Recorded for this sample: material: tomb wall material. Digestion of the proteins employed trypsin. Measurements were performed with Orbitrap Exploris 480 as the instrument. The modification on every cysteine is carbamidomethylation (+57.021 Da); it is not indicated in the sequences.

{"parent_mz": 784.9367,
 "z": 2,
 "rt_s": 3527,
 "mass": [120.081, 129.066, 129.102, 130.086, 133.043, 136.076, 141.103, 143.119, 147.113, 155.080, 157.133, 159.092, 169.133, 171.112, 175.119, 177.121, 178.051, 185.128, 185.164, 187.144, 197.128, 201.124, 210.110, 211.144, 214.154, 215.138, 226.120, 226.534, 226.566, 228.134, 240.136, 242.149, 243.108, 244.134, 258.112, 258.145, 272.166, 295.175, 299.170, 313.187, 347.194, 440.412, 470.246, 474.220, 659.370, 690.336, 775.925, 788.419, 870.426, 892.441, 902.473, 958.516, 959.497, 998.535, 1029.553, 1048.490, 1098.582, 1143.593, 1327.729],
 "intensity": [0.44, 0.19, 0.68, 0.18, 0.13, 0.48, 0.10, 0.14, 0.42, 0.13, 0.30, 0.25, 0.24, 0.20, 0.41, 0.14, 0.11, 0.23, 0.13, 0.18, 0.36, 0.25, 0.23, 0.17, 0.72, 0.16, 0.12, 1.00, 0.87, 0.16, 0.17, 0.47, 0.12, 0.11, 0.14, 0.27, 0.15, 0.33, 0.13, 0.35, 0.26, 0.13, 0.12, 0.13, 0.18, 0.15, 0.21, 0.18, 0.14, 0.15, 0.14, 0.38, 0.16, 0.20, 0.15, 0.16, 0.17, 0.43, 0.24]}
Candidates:
1. QIAINAGLEGGVVAEK (confidence 0.99)
Mods: none | Intensity explained: 38%
Peaks accounted for: 129.102 y1-H2O, 130.086 y1-NH3, 147.113 y1, 214.154 a2, 242.149 b2, 243.108 internal NAG, 258.145 y2-H2O, 295.175 b3-H2O, 299.170 internal AIN, 313.187 b3, 347.194 y3, 659.370 y7, 775.925 parent-H2O++, 788.419 y8, 958.516 y10, 1029.553 y11, 1143.593 y12, 1327.729 y14